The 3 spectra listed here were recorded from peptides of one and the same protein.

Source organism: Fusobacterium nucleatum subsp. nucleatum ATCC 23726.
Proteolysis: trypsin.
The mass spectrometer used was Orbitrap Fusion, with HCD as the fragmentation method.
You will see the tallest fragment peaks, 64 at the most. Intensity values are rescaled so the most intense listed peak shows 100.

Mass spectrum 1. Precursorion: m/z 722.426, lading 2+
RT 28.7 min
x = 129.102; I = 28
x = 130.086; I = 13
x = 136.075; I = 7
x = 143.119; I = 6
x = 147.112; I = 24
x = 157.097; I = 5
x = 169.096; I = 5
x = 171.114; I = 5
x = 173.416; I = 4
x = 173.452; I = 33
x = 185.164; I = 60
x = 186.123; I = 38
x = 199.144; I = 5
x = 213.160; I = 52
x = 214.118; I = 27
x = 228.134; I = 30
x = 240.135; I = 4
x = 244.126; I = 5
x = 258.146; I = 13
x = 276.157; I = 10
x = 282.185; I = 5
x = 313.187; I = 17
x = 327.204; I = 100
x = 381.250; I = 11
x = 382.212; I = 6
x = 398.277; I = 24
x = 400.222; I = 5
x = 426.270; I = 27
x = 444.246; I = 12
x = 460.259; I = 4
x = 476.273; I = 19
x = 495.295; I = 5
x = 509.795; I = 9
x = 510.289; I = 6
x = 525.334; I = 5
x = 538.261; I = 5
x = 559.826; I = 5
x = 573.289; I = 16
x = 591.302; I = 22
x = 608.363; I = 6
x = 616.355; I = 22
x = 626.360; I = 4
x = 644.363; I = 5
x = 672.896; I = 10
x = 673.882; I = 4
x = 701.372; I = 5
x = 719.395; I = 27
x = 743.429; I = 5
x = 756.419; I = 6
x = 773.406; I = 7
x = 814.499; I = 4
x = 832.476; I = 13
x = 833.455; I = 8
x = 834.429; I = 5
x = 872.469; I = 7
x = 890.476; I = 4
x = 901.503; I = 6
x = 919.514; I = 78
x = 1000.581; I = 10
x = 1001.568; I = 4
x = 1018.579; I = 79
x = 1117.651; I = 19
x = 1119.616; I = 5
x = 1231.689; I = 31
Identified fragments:
y1 +K: 147.112
y2 +E: 276.157
y4 +SL: 476.273
y5 +D: 591.302
y6 +K: 719.395
y7 +I: 832.476
y8 +S: 919.514
y8(2+): 460.259
y9 +V: 1018.579
y9(2+): 509.795
y10 +V: 1117.651
y11 +N: 1231.689
y11(2+): 616.355
y12(2+) +L: 672.896
b2 +VL: 213.160
b3 +N: 327.204
b4 +V: 426.270
b5 +V: 525.334
y1-18: 129.102
y1-17: 130.086
y2-18: 258.146
y5-18: 573.289
y8-18: 901.503
y9-18: 1000.581
y9-17: 1001.568
a2: 185.164
a4: 398.277
NV-28 internal: 186.123
VV internal: 199.144
NV internal: 214.118
LN internal: 228.134
NVV internal: 313.187
NVVS internal: 400.222
SIKD internal: 444.246
Top candidate: VLNVVSIKDSLEK [0.99]

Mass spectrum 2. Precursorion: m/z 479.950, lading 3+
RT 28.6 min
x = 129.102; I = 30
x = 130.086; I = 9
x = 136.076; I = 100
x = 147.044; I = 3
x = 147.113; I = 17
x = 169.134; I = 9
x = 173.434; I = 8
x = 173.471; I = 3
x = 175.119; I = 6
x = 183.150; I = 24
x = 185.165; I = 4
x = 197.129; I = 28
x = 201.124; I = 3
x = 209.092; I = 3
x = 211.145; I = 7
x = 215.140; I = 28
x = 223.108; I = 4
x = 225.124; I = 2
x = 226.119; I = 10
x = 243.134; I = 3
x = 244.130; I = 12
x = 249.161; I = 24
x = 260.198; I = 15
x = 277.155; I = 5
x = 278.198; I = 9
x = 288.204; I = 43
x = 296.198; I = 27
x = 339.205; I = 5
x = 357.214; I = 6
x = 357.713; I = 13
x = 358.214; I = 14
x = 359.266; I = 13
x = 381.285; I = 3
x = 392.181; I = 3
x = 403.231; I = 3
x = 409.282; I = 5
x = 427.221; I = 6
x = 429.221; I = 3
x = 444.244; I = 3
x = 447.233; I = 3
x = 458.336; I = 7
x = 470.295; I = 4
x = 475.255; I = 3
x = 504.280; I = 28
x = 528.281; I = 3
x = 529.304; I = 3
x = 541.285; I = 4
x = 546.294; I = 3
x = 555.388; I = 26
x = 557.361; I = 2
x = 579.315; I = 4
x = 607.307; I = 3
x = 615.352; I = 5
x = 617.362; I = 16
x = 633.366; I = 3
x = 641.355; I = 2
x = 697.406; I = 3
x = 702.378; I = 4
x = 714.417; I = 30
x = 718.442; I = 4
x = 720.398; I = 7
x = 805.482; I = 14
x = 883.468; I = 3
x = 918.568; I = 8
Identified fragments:
y1 +K: 147.113
y2 +I: 260.198
y3 +V: 359.266
y4 +V: 458.336
y5 +P: 555.388
y5(2+): 278.198
y6 +Y: 718.442
y7 +S: 805.482
y8 +I: 918.568
b2 +YL: 277.155
b3 +D: 392.181
b5 +KI: 633.366
b6 +S: 720.398
b7 +Y: 883.468
y1-18: 129.102
y1-17: 130.086
b5-18: 615.352
b6-18: 702.378
a2: 249.161
PVV internal: 296.198
LDK internal: 357.214
PVVI internal: 409.282
DKIS internal: 444.244
Imm-Y: 136.076
Top candidate: YLDKISYPVVIK [0.99]

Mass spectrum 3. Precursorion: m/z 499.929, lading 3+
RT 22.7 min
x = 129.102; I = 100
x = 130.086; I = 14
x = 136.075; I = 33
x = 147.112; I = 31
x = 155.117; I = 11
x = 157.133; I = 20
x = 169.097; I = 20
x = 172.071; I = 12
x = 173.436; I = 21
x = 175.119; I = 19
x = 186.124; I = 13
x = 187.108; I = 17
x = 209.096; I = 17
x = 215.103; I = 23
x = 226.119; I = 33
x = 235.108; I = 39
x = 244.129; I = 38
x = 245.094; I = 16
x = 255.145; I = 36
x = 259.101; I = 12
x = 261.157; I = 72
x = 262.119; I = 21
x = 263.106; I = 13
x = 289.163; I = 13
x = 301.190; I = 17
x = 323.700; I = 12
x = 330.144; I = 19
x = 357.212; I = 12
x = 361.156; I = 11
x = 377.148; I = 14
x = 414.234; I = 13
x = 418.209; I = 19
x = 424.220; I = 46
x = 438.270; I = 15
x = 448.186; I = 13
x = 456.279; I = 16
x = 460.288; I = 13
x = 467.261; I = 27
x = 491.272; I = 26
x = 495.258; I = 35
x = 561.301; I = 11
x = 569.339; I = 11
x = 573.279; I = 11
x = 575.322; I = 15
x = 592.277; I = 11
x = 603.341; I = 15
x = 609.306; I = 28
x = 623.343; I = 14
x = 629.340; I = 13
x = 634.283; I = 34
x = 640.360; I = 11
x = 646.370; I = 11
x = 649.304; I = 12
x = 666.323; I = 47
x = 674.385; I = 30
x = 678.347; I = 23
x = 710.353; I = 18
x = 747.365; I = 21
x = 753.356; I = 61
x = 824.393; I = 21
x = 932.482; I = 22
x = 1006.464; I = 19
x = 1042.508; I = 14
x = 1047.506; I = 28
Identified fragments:
y1 +K: 147.112
y2 +N: 261.157
y3 +Y: 424.220
y4 +A: 495.258
y5 +N: 609.306
y6 +G: 666.323
y7 +S: 753.356
y8 +A: 824.393
y10 +FA: 1042.508
b2 +VD: 215.103
b4 +KI: 456.279
b6 +FA: 674.385
y1-18: 129.102
y1-17: 130.086
y2-17: 244.129
y5-17: 592.277
y6-17: 649.304
b4-18: 438.270
a2: 187.108
ASGN internal: 330.144
DKI internal: 357.212
Imm-Y: 136.075
Top candidate: VDKIFAASGNAYNK [0.99]
Looks chimeric with: VDFNVPM(ox)KDGKITDENR/4 at m/z 499.25, with y1 175.119, y2 289.163, y3 418.209, y5 634.283, y6 747.365, y8 932.482, y9 1047.506

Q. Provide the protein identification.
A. Phosphoribosylamine--glycine ligase (purD, Q8REV7).

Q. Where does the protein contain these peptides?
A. VDKIFAASGNAYNK (25-38), YLDKISYPVVIK (132-143), VLNVVSIKDSLEK (382-394).

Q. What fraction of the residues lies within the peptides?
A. 9% of the sequence (39 out of 426 residues).